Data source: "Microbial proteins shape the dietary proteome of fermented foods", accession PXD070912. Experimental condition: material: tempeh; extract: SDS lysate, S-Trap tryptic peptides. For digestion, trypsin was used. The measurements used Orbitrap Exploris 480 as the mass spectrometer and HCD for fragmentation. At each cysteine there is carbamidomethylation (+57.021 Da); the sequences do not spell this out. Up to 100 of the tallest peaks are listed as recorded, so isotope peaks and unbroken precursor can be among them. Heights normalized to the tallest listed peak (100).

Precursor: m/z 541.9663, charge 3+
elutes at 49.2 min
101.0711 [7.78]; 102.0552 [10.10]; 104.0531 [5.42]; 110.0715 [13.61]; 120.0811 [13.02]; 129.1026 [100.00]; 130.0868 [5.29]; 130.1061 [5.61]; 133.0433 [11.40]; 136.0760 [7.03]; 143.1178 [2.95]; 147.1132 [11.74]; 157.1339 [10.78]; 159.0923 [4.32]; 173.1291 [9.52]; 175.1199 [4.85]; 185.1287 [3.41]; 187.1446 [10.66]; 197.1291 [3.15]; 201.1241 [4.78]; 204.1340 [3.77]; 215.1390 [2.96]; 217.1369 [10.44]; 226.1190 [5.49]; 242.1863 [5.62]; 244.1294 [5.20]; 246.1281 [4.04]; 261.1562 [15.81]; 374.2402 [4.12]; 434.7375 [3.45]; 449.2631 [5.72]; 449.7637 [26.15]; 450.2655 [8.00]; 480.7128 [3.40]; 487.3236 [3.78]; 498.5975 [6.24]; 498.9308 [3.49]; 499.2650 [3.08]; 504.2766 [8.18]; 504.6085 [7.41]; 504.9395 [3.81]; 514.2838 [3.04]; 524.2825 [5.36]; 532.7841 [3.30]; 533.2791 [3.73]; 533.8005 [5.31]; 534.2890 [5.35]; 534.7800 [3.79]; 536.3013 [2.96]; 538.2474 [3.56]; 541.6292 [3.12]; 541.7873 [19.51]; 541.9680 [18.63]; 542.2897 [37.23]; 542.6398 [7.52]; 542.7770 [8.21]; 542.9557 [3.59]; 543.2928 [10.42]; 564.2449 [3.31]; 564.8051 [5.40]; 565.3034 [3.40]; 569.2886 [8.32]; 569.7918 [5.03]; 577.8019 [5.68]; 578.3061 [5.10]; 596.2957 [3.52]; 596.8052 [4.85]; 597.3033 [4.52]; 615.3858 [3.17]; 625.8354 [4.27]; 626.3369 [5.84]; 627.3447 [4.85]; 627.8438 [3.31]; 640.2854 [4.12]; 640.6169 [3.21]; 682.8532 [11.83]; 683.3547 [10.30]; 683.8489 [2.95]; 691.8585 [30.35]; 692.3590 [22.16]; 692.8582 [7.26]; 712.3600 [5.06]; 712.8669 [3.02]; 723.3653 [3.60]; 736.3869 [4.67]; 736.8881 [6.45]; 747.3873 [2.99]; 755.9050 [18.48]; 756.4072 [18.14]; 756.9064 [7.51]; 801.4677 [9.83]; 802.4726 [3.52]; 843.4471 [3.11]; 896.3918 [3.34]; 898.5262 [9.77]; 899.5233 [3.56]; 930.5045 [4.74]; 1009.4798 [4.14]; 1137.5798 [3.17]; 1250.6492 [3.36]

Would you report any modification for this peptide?
Modifications to report: none.

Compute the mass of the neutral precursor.
That works out to 1622.877 Da: (m/z − 1.00728) × 3.

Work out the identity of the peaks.
y1-H2O 129.10, y11^2 691.86, y11^2+i 692.36, precursor^3 541.97, y12^2 755.91, y12^2+i 756.41, y2 261.16, immonium H 110.07, y11-H2O^2 682.85, y1 147.11, y11-H2O^2+i 683.35, immonium E 102.06, y6 801.47, b9^2 569.29, y12^3 504.28, immonium Q 101.07, y12^2+2i 756.91, y12^3+i 504.61, y11^2+2i 692.86, b10^2+i 626.34, y9^2 577.80, b2 242.19, y1-H2O+i 130.11, y8^2 534.29, y1-NH3 130.09, y2-NH3 244.13, y9^2+i 578.31, b9^2+i 569.79, y7 930.50, immonium W 159.09, b10^2 625.84, y3 374.24, y12^3+2i 504.94, y4 487.32, y6+i 802.47, b10 1250.65, y5 615.39, b9 1137.58, y12-NH3^2 747.39

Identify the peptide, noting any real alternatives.
IKEVSHEWQLINK
Posterior probability: 0.99
Alternatives: none